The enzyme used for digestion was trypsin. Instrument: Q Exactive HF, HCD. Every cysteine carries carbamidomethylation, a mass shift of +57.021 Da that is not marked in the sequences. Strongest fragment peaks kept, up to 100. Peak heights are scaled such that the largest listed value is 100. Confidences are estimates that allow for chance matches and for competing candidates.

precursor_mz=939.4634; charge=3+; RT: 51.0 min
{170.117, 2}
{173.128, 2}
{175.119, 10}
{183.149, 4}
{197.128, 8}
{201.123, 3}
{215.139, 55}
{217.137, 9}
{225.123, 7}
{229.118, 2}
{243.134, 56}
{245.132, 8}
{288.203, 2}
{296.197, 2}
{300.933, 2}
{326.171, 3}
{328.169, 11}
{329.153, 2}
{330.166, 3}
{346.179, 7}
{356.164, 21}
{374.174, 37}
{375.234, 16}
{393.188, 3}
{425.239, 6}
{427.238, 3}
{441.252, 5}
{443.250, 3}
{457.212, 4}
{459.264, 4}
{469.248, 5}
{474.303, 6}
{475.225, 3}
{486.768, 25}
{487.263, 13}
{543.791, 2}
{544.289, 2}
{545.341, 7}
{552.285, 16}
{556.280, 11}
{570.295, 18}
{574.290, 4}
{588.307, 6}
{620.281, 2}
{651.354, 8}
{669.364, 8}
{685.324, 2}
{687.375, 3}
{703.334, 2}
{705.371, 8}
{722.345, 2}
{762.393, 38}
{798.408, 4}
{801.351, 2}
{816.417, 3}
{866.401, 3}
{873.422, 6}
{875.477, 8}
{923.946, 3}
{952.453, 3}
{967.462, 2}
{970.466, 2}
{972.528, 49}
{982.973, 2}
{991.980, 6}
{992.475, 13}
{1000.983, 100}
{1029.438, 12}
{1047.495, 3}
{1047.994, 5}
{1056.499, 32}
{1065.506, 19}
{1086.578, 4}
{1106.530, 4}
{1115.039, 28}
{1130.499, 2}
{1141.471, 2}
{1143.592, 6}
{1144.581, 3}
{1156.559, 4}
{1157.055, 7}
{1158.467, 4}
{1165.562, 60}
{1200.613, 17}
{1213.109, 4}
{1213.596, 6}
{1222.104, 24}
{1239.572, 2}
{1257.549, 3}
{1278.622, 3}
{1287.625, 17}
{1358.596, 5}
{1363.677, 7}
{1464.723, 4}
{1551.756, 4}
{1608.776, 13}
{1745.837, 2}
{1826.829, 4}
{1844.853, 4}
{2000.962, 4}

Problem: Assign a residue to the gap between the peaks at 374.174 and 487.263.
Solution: The gap comes to 113.089. The residue that fits is leucine or isoleucine (L/I), residue mass 113.084.

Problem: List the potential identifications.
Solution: EIMLTVEPGTHGSTYGGNPLGCAVSIR
Assignment confidence: almost certain

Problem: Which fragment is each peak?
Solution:
mz,ion
173.128,TV-CO internal
175.119,y1+
201.123,TV internal
215.139,a2+
217.137,IM-CO internal
225.123,b2-H2O+
229.118,VE internal
243.134,b2+
245.132,IM internal
288.203,y2+
326.171,VEP internal
330.166,TVE internal
346.179,a3+
356.164,b3-H2O+
374.174,b3+
375.234,y3+
393.188,PGTH internal
443.250,LTVE internal
459.264,a4+
469.248,b4-H2O+
474.303,y4+
486.768,y9++
487.263,b4+
543.791,y10++
544.289,y10++ isotope
545.341,y5+
570.295,b5-H2O+
588.307,b5+
669.364,b6-H2O+
687.375,b6+
705.371,y6+
762.393,y7+
798.408,b7-H2O+
816.417,b7+
873.422,y17++
875.477,y8+
923.946,y18++
952.453,y19++
972.528,y9+
991.980,y20-H2O++
992.475,y20-NH3++
1000.983,y20++
1047.495,b21-H2O++
1047.994,b21-NH3++
1056.499,b21++
1065.506,y21++
1086.578,y10+
1106.530,y22-NH3++
1115.039,y22++
1143.592,y11+
1156.559,y23-H2O++
1157.055,y23-NH3++
1165.562,y23++
1200.613,y12+
1213.109,y24-H2O++
1213.596,y24-NH3++
1222.104,y24++
1278.622,y25-H2O++
1287.625,y25++
1363.677,y13+
1464.723,y14+
1551.756,y15+
1608.776,y16+
1745.837,y17+
1826.829,b18-H2O+
1844.853,b18+
2000.962,y20+

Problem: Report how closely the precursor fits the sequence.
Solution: From the calculated m/z, 939.4617, an error of +1.8 ppm follows.

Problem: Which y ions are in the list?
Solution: y1, y2, y3, y4, y5, y6, y7, y8, y9, y10, y11, y12, y13, y14, y15, y16, y17, y18, y19, y20, y21, y22, y23, y24 and y25.

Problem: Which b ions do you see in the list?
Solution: b2, b3, b4, b5, b6, b7, b18 and b21.

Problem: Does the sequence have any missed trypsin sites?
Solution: Missed cleavages: none.